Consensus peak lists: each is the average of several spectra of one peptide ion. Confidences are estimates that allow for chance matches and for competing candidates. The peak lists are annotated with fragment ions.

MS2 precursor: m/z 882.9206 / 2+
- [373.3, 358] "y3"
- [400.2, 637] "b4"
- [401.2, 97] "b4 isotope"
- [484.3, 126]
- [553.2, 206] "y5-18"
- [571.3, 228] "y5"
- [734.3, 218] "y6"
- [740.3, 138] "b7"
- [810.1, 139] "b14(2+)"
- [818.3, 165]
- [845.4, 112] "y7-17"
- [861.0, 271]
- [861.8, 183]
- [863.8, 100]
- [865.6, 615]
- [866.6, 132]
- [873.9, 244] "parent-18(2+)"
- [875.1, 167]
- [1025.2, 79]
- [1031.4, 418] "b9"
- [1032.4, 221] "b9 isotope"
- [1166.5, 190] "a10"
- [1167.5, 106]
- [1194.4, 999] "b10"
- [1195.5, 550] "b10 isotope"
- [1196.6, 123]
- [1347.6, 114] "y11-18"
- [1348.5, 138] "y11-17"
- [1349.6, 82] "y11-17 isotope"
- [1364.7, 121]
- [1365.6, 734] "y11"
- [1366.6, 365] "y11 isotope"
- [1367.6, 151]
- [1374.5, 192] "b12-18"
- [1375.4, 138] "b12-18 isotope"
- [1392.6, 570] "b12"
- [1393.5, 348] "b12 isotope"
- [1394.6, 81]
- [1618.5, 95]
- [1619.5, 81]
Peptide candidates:
* ARGDGPWYQYPTPEK - very likely, 90%
Matched intensity: 74%
Cleavages seen: 6 of 14
Stretches of unproven order: A1-D4, G5-W7, Y8-Q9, P11-T12, P13-E14

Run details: This sample is of Rattus norvegicus origin. The peptide ions were fragmented by CID. The fragment scans are low resolution (about ±0.5 m/z).